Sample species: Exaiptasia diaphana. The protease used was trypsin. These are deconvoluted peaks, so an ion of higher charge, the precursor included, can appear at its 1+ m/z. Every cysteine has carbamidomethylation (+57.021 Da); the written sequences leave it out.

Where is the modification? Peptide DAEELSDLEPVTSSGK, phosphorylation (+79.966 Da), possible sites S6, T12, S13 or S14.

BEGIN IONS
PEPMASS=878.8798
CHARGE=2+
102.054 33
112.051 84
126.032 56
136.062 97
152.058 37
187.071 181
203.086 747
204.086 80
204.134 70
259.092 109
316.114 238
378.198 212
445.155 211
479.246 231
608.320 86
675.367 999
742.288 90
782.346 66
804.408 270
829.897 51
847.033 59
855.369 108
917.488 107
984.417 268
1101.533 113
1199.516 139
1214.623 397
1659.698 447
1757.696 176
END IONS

Site = S6; peptide = DAEELS(+79.97)DLEPVTSSGK. Localization to S6 is in line with y5 at 479.246, y7 at 675.367 and y8 at 804.408; localization to T12 is not. When tested against y5 at 479.246, y7 at 675.367 and y8 at 804.408, the placement at S6 holds and the placement at S13 does not. S6 accounts for y5 at 479.246, y7 at 675.367 and y8 at 804.408, which S14 cannot do.

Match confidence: very strong
Assignments:
immonium E	102.054
b2	187.071
y2	204.134
internal-EE	259.092
b3	316.114
y4	378.198
b4	445.155
y5	479.246
y7	675.367
b7-H3PO4	742.288
y8	804.408
p-H3PO4++	829.897
b8-H3PO4	855.369
y9	917.488
b9-H3PO4	984.417
y11-H3PO4	1101.533
y11	1199.516
y12-H3PO4	1214.623